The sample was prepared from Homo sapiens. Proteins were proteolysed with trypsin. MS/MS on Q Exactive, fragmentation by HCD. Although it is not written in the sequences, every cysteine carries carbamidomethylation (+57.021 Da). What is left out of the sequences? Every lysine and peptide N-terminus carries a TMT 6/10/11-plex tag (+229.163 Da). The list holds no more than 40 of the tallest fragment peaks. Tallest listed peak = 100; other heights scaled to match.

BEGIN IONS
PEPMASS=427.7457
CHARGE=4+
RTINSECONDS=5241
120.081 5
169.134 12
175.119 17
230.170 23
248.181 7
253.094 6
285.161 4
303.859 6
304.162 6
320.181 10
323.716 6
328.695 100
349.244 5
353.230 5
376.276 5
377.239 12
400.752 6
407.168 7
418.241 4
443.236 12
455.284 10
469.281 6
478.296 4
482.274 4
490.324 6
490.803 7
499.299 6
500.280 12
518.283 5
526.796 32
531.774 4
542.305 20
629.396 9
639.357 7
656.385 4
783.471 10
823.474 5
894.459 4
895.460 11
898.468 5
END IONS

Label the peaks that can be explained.
  175.119 y1 +R
  304.162 y2 +E
  656.385 y5 +PVR
  328.695 y5^2+
  531.774 y9^2+
  377.239 b1 +F
  490.324 b2 +L
  323.716 b3^2+ +R
  400.752 b5^2+ +PG
  469.281 b6^2+ +H
  526.796 b7^2+ +D
  443.236 y3-NH3
  542.305 y4-NH3
  639.357 y5-NH3
  320.181 y5-NH3^2+
  629.396 b3-NH3
  783.471 b5-NH3
  518.283 b7-NH3^2+
  349.244 a1
  253.094 int. HD
  353.230 int. PVR
  407.168 int. PGHD
  482.274 int. PVRE
  120.081 imm. F
  230.170 tag ion

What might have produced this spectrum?
1. FLRPGHDPVRER: high

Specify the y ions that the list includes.
y1, y2, y5 and y9.

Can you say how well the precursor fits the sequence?
The deviation from the calculated m/z of 427.7456 is +0.3 ppm.

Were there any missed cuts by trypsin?
The enzyme failed to cut after R10, giving a count of 1.